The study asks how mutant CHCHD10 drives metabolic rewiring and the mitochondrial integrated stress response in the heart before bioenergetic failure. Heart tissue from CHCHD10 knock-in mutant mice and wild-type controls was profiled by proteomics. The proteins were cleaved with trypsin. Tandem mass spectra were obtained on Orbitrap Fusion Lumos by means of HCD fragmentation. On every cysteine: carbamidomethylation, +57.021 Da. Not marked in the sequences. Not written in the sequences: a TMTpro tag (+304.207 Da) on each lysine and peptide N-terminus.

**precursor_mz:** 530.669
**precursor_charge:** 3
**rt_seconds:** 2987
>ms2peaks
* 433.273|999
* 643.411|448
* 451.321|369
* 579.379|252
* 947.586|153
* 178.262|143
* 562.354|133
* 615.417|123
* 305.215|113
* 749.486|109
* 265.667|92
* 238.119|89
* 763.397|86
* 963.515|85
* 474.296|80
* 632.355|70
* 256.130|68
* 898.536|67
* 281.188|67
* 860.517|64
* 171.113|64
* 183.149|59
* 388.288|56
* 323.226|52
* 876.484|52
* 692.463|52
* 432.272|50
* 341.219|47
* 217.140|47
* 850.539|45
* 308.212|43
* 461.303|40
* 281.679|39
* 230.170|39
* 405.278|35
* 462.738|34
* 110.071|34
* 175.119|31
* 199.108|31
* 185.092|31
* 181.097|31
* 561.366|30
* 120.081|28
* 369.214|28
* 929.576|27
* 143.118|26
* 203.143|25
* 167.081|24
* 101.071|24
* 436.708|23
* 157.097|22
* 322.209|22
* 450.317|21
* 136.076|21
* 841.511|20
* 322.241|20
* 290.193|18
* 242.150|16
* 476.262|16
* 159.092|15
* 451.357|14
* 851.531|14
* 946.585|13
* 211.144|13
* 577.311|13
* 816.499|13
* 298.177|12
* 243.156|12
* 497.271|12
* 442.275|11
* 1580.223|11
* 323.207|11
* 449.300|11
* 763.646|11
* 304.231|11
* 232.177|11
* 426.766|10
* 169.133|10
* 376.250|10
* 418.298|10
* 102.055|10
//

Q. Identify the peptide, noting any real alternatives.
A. QPLPTGLQK
Estimated probability: 99%

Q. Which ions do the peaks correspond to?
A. Imm-Q at 101.071, internal GL-CO at 143.118, internal GL at 171.113, internal PT-H2O at 181.097, internal PL-CO at 183.149, internal PT at 199.108, internal PL at 211.144, internal PTG-H2O at 238.119, internal LQ at 242.150, internal PTG at 256.130, y2-NH3^2 at 281.679, y2^2 at 290.193, whole tag at 305.215, internal LPTG at 369.214, a1 at 405.278, b1 at 433.273, y1 at 451.321, y6^2 at 474.296, internal PTGLQ at 497.271, y2-H2O at 561.366, y2-NH3 at 562.354, y2 at 579.379, a3 at 615.417, b3 at 643.411, y3 at 692.463, y4 at 749.486, b5 at 841.511, y5 at 850.539, b6 at 898.536, y6-H2O at 929.576, y6 at 947.586

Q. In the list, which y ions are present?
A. y1, y2, y3, y4, y5 and y6.

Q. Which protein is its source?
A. Vacuolar protein sorting-associated protein 33A (Vps33a, Q9D2N9), residues 529 to 537.

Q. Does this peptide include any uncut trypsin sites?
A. Missed sites: 0.

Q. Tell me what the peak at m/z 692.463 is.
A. Assignment for m/z 692.463: y3, i.e. the last 3 residues (LQK), charge 1+.